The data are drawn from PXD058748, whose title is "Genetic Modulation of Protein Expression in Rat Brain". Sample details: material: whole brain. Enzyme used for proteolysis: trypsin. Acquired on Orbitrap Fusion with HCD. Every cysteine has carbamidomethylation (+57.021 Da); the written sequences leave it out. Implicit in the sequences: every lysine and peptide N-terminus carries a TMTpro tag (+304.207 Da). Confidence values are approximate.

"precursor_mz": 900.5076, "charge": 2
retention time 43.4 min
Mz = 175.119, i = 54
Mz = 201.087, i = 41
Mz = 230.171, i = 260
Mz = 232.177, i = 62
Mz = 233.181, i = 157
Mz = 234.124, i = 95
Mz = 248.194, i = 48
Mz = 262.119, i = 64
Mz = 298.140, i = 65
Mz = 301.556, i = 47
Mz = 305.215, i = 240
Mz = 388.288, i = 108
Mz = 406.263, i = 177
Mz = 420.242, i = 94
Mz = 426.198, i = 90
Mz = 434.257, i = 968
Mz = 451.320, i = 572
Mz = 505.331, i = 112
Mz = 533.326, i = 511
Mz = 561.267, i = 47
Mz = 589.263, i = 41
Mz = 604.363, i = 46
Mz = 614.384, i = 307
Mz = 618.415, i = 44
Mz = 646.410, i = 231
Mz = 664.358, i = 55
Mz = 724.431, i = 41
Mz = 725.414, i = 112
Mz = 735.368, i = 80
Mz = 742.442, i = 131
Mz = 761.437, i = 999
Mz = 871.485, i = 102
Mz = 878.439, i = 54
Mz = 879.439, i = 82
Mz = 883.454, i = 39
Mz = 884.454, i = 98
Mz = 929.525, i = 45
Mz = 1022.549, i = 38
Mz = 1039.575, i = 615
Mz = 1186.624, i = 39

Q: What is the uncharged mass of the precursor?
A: 1799.001 Da, from (m/z − 1.00728) × 2.

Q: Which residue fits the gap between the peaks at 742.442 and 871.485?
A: With a residue mass of 129.043, glutamate (E) matches the gap of 129.043.

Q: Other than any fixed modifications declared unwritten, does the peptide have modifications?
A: No modifications to list.

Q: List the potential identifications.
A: {"EVLDPAEQYK": 0.99}

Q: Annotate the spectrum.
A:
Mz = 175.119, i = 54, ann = ?
Mz = 201.087, i = 41, ann = int(AE)
Mz = 230.171, i = 260, ann = ?
Mz = 232.177, i = 62, ann = ?
Mz = 233.181, i = 157, ann = ?
Mz = 234.124, i = 95, ann = ?
Mz = 248.194, i = 48, ann = ?
Mz = 262.119, i = 64, ann = ?
Mz = 298.140, i = 65, ann = int(PAE)
Mz = 301.556, i = 47, ann = ?
Mz = 305.215, i = 240, ann = tag ion
Mz = 388.288, i = 108, ann = ?
Mz = 406.263, i = 177, ann = a1
Mz = 420.242, i = 94, ann = ?
Mz = 426.198, i = 90, ann = int(PAEQ)
Mz = 434.257, i = 968, ann = b1
Mz = 451.320, i = 572, ann = y1
Mz = 505.331, i = 112, ann = a2
Mz = 533.326, i = 511, ann = b2
Mz = 561.267, i = 47, ann = ?
Mz = 589.263, i = 41, ann = int(PAEQY)
Mz = 604.363, i = 46, ann = ?
Mz = 614.384, i = 307, ann = y2
Mz = 618.415, i = 44, ann = a3
Mz = 646.410, i = 231, ann = b3
Mz = 664.358, i = 55, ann = ?
Mz = 724.431, i = 41, ann = y3-H2O
Mz = 725.414, i = 112, ann = y3-NH3
Mz = 735.368, i = 80, ann = ?
Mz = 742.442, i = 131, ann = y3
Mz = 761.437, i = 999, ann = b4
Mz = 871.485, i = 102, ann = y4
Mz = 878.439, i = 54, ann = ?
Mz = 879.439, i = 82, ann = ?
Mz = 883.454, i = 39, ann = ?
Mz = 884.454, i = 98, ann = ?
Mz = 929.525, i = 45, ann = b6
Mz = 1022.549, i = 38, ann = y6-NH3
Mz = 1039.575, i = 615, ann = y6
Mz = 1186.624, i = 39, ann = b8

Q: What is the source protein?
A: Caspase-6 (Casp6, O35397), residues 12 to 21.

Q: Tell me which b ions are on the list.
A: b1, b2, b3, b4, b6 and b8.

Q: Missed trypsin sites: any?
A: It has none.